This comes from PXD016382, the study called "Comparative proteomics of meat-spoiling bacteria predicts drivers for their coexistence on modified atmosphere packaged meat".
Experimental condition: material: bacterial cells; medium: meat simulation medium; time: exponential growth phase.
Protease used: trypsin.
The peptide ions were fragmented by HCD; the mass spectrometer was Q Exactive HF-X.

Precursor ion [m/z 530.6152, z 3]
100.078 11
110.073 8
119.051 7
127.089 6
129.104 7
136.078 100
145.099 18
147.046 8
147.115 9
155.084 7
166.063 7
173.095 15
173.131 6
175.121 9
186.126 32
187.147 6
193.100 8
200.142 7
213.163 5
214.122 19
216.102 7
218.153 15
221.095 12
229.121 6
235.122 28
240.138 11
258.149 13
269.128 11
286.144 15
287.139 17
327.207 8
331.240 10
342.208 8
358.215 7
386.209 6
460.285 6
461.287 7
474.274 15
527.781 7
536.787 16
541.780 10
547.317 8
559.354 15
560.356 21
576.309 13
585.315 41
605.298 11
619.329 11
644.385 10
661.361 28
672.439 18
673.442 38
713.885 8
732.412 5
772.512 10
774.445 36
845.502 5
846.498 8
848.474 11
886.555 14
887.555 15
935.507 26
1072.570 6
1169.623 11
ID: YGTVPHSGFGLGLER - 99%
Modified residues: none
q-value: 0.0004
Measured neutral mass: 1588.824 Da
Order not fixed by the main ion series: T3-V4, G8-F9, G10-L11, G12-E14
Assignments:
100.078 11 unknown
110.073 8 imm(H)
119.051 7 unknown
127.089 6 unknown
129.104 7 unknown
136.078 100 imm(Y)
145.099 18 unknown
147.046 8 unknown
147.115 9 unknown
155.084 7 unknown
166.063 7 unknown
173.095 15 unknown
173.131 6 unknown
175.121 9 y1
186.126 32 unknown
187.147 6 unknown
193.100 8 a2
200.142 7 unknown
213.163 5 unknown
214.122 19 unknown
216.102 7 unknown
218.153 15 unknown
221.095 12 b2
229.121 6 unknown
235.122 28 unknown
240.138 11 GTV-H2O internal
258.149 13 GTV internal
269.128 11 unknown
286.144 15 unknown
287.139 17 y2-NH3
327.207 8 unknown
331.240 10 unknown
342.208 8 unknown
358.215 7 unknown
386.209 6 unknown
460.285 6 unknown
461.287 7 unknown
474.274 15 y4
527.781 7 y10-H2O++
536.787 16 y10++
541.780 10 unknown
547.317 8 unknown
559.354 15 unknown
560.356 21 unknown
576.309 13 y11-H2O++
585.315 41 y11++
605.298 11 unknown
619.329 11 unknown
644.385 10 y6
661.361 28 unknown
672.439 18 unknown
673.442 38 unknown
713.885 8 y14++
732.412 5 unknown
772.512 10 unknown
774.445 36 unknown
845.502 5 unknown
846.498 8 unknown
848.474 11 y8
886.555 14 unknown
887.555 15 unknown
935.507 26 y9
1072.570 6 y10
1169.623 11 y11
Probable co-eluting peptide: ATNVIVEIAK (2+), giving y1 147.115, b2 173.095, y2 218.153, y3 331.240, b4 386.209, y4 460.285, y5 559.354, y6 672.439